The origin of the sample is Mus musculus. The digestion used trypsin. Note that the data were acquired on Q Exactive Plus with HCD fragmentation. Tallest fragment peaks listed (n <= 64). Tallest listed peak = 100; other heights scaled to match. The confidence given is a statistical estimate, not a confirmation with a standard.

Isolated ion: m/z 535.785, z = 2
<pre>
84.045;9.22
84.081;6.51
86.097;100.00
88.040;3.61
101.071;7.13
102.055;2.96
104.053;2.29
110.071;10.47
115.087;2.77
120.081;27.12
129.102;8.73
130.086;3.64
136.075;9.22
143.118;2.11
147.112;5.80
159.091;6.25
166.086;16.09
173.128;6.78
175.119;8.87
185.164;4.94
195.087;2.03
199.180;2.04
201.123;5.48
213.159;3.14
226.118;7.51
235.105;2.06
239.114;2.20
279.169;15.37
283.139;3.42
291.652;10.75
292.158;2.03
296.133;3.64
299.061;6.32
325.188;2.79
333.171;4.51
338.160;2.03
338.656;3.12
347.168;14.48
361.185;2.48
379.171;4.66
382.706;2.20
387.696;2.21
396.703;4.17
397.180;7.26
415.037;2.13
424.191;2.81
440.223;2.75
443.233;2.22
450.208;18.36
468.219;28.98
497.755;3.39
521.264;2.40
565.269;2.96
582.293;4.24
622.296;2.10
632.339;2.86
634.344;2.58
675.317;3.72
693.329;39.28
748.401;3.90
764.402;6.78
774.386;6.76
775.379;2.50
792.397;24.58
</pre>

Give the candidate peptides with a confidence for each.
ASHTAPQVLF
Estimated confidence: 99%

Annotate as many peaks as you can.
ion	m/z
imm(Q-NH3)	84.045
imm(L/I)	86.097
imm(Q)	101.071
imm(H)	110.071
imm(F)	120.081
y1	166.086
internal VL-CO	185.164
internal VL	213.159
internal PQ	226.118
internal HT	239.114
y2	279.169
b6^2	283.139
b3	296.133
internal PQV	325.188
b7-H2O^2	338.160
b7-NH3^2	338.656
b7^2	347.168
b4-H2O	379.171
b8-H2O^2	387.696
b8^2	396.703
b4	397.180
a5	440.223
b5-H2O	450.208
b5	468.219
b6	565.269
b7-H2O	675.317
b7	693.329
a8	764.402
b8-H2O	774.386
b8	792.397

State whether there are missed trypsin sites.
The peptide contains none.

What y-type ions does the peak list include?
y1 and y2.

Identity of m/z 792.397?
The peak at m/z 792.397 comes from b8, that is, the first 8 residues (ASHTAPQV), charge 1+.

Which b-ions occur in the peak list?
b3, b4, b5, b6, b7 and b8.